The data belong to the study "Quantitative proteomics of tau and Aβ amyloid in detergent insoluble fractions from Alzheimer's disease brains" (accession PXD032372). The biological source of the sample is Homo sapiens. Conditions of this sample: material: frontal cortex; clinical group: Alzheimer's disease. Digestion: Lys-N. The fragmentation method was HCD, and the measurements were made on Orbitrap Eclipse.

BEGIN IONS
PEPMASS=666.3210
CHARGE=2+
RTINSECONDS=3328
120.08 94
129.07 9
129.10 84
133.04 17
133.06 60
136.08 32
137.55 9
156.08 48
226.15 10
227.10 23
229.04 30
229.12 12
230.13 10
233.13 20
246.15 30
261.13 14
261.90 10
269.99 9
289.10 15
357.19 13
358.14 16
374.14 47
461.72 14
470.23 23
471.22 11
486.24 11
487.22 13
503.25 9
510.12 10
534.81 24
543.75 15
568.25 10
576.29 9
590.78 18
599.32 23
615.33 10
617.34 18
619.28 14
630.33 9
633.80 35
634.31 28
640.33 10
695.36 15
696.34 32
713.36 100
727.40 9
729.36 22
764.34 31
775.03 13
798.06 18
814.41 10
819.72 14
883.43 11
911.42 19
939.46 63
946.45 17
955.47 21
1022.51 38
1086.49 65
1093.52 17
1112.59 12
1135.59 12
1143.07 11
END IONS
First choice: KPMEINPEM[+15.9949]LN
Conf.: secure
Modifications: oxidation on M9 | Formula: C56H94N14O19S2 | Stretches of unproven order: K1-P2, P7-E8
Peak annotations:
m/z 133.06: y1
m/z 226.15: b2
m/z 229.12: y2-NH3
m/z 246.15: y2
m/z 357.19: b3
m/z 358.14: internal PME
m/z 374.14: internal PEM[+15.9949]
m/z 461.72: b8-NH3²⁺
m/z 470.23: b8²⁺
m/z 471.22: internal PMEI
m/z 486.24: b4
m/z 487.22: internal PEM[+15.9949]L
m/z 543.75: b9²⁺
m/z 599.32: b5
m/z 619.28: y5
m/z 695.36: b6-H2O
m/z 696.34: b6-NH3
m/z 713.36: b6
m/z 939.46: b8
m/z 1086.49: b9